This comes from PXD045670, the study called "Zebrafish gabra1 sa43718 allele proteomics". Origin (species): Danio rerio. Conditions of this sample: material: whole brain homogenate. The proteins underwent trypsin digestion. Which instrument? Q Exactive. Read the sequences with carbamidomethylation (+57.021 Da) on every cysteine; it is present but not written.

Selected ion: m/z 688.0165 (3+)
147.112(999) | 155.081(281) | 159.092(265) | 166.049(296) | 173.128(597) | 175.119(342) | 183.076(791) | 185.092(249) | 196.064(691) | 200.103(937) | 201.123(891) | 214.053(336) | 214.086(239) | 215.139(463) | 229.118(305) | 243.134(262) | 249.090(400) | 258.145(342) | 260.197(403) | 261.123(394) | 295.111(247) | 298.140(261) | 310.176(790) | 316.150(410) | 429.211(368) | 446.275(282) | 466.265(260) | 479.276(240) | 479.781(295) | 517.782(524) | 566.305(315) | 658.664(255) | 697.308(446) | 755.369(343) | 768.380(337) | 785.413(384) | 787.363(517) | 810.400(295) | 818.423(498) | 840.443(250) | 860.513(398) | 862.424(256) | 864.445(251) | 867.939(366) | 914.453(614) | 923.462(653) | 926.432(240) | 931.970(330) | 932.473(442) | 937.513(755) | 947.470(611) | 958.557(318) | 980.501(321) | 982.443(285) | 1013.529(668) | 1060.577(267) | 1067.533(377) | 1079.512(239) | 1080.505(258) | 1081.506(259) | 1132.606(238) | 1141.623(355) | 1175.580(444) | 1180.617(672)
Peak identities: y1 +K (147.112) | y2 +Y (310.176) | y4 +GV (466.265) | y7 +TFA (785.413) | y8 +E (914.453) | y9 +V (1013.529) | y10 +K (1141.623) | y15 2+ (867.939) | y16 2+ +Q (931.970) | b2 +AQ (200.103) | y16-NH3 2+ (923.462) | b2-NH3 (183.076) | y16 2+ isotope (932.473)
Interpretation: AQQNNVEHKVETFAGVYK (0.99)
PTMs: none | Molecular formula: C91H140N26O29 | Precursor mass error: -0.1 ppm | Intensity explained: 29% | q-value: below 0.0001 | Neutral mass: 2061.028 Da | Order taken from the database: A1-Q2, N4-H8, T12-A14, G15-V16
Apparently also in the isolation window: VTDLESQVEEVK/2 at m/z 688.35, with b2 (201.123) | b3 (316.150) | y7 (818.423) | y8 (947.470) | y10 (1175.580)